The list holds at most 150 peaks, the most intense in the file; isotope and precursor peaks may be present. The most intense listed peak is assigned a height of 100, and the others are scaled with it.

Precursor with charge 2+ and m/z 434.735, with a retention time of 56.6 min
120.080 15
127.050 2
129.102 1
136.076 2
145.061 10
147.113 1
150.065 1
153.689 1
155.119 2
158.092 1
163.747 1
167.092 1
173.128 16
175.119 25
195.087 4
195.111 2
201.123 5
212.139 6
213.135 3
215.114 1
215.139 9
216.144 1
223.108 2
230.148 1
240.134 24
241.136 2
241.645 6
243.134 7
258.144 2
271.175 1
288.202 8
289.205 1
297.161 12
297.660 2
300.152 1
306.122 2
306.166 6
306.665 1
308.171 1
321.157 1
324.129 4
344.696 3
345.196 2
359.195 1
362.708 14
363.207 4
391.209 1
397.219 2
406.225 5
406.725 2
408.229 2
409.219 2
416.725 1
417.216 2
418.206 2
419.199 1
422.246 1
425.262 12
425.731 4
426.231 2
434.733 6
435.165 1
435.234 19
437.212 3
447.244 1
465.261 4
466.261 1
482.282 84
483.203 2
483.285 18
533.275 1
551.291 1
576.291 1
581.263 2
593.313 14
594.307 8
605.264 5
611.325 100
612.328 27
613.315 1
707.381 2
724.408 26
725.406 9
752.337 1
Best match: GSLEGHLR
How sure: 99%
Formula: C36H61N13O12; Monoisotopic mass: 867.4563 Da; Explained intensity: 83%; Bond coverage: 7 of 7; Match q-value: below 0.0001; Protein: Apolipoprotein B-100 (APOB, P04114); Residues: 3663-3670; Protein's organism: Homo sapiens; Residues the ladder does not order: none
Fragment ions:
ion	m/z
y1	175.119
y2	288.202
y3	425.262
y4	482.282
y4(2+)	241.645
y5	611.325
y5(2+)	306.166
y6	724.408
y6(2+)	362.708
y7(2+)	406.225
b2	145.061
b3	258.144
b6	581.263
y1-NH3	158.092
y2-NH3	271.175
y4-NH3	465.261
y5-H2O	593.313
y5-H2O(2+)	297.161
y6-NH3	707.381
y7-H2O(2+)	397.219
b2-H2O	127.050
b3-H2O	240.134
a3	230.148
parent-H2O(2+)	425.731
parent(2+)	434.733
GH-CO internal	167.092
SL-CO internal	173.128
GH internal	195.087
SL internal	201.123
LE-CO internal	215.139
LE internal	243.134
LEG internal	300.152
EGH-H2O internal	306.122
GHL internal	308.171
EGH internal	324.129
LEGH internal	437.212
LE-CO internal M+1	216.144
b3-H2O M+1	241.136
y2 M+1	289.205
y5-H2O(2+) M+1	297.660
y5(2+) M+1	306.665
y6(2+) M+1	363.207
y7(2+) M+1	406.725
parent-H2O(2+) M+1	426.231
y4-NH3 M+1	466.261
y4 M+1	483.285
y5 M+1	612.328
y6 M+1	725.406

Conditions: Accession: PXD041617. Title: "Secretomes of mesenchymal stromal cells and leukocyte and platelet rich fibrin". The sample under study is from Homo sapiens. Conditioned media (48 h supplement-free culture or L-PRF), 3 kDa ultrafiltration, BCA assay, 10 µg protein trypsin digested; 0.5 µg peptides on Ultimate 3000 nano-LC with Orbitrap Exploris 480, label-free quantitation. The peptides result from digestion with trypsin. Spectra were acquired by HCD fragmentation.